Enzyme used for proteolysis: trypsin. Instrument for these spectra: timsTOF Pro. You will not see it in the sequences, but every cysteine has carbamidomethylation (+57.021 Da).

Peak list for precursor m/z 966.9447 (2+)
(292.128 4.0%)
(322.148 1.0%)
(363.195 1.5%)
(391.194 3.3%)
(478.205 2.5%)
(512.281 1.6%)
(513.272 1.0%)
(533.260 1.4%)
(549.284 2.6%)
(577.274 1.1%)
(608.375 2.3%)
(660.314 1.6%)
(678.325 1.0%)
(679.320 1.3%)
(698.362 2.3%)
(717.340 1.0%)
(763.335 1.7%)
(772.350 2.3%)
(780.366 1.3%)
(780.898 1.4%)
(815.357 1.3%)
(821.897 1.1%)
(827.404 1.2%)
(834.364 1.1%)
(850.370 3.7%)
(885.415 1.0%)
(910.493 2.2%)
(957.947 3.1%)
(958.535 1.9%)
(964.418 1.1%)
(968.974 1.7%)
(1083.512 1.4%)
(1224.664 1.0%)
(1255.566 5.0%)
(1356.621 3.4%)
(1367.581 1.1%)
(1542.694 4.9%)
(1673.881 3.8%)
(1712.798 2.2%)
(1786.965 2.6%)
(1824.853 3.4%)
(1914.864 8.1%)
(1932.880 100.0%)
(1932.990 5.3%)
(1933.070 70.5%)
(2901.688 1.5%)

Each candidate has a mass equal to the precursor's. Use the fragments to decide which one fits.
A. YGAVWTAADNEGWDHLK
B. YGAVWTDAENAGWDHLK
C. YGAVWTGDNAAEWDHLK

Select C (YGAVWTGDNAAEWDHLK).

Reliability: 0.99
Labelled peaks:
512.281	y4
698.362	y5
827.404	y6
1083.512	y9
1255.566	y11
1356.621	y12
1542.694	y13
1712.798	y15
885.415	y16++
292.128	b3
391.194	b4
577.274	b5
678.325	b6
850.370	b8
964.418	b9
533.260	y9-H2O++
763.335	y13-NH3++
660.314	b6-H2O
717.340	b7-H2O
549.284	a5
957.947	prec-H2O++
1932.880	prec